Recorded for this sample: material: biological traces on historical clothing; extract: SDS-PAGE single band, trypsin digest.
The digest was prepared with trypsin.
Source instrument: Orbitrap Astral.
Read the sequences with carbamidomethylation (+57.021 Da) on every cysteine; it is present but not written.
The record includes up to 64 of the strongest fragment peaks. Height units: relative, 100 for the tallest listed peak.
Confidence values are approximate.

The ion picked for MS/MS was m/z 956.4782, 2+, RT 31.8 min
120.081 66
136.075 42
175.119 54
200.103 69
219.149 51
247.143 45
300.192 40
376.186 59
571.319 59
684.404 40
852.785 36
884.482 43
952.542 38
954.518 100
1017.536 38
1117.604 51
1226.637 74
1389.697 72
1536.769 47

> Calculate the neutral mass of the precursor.
1910.942 Da, from (m/z − 1.00728) × 2.

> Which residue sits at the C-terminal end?
Arginine, symbol R.

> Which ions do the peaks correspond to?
[(1226.637, "y12"), (1389.697, "y13"), (120.081, "Imm-F"), (376.186, "b3"), (571.319, "y5"), (175.119, "y1"), (219.149, "a2"), (1536.769, "y14"), (247.143, "b2"), (884.482, "y8"), (136.075, "Imm-Y"), (684.404, "y6")]

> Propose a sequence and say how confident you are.
FVEFYGDGLAELPLADR [secure]

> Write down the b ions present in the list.
b2 and b3.